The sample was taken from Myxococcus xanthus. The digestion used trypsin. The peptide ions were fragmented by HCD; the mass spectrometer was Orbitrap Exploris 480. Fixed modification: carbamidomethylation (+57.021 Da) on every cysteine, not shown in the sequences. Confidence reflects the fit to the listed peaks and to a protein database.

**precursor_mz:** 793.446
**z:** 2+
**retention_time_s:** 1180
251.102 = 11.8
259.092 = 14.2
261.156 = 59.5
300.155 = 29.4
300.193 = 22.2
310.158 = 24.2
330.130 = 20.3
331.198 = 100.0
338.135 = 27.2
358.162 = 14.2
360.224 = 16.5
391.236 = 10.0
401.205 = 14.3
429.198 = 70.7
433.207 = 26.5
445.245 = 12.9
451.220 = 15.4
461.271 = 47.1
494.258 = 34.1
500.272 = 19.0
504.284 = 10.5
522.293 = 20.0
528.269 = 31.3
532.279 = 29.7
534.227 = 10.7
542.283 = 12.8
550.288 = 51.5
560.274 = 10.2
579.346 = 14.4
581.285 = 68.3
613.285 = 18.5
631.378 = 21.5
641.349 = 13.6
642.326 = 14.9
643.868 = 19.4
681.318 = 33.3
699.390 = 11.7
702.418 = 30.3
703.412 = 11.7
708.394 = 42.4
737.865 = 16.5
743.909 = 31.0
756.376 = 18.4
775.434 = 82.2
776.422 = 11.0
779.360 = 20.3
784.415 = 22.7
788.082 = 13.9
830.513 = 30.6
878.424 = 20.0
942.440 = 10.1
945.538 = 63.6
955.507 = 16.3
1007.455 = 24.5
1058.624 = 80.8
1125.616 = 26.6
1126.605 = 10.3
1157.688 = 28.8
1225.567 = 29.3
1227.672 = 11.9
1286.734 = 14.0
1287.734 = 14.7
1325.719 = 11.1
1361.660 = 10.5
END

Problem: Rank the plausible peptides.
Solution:
1) VAEEVLDKAGITVNK: 0.99

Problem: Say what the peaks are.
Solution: 259.092 = EE internal, 261.156 = y_2+, 300.155 = b_3+, 330.130 = AEE internal, 358.162 = EEV internal, 360.224 = y_3+, 401.205 = a_4+, 429.198 = b_4+, 461.271 = y_4+, 500.272 = a_5+, 528.269 = b_5+, 579.346 = y_11++, 631.378 = y_6+, 641.349 = b_6+, 643.868 = y_12++, 699.390 = y_13-H2O++, 702.418 = y_7+, 708.394 = y_13++, 743.909 = y_14++, 756.376 = b_7+, 830.513 = y_8+, 945.538 = y_9+, 955.507 = b_9+, 1058.624 = y_10+, 1125.616 = b_11+, 1157.688 = y_11+, 1286.734 = y_12+, 1287.734 = y_12+ iso1, 1325.719 = b_13+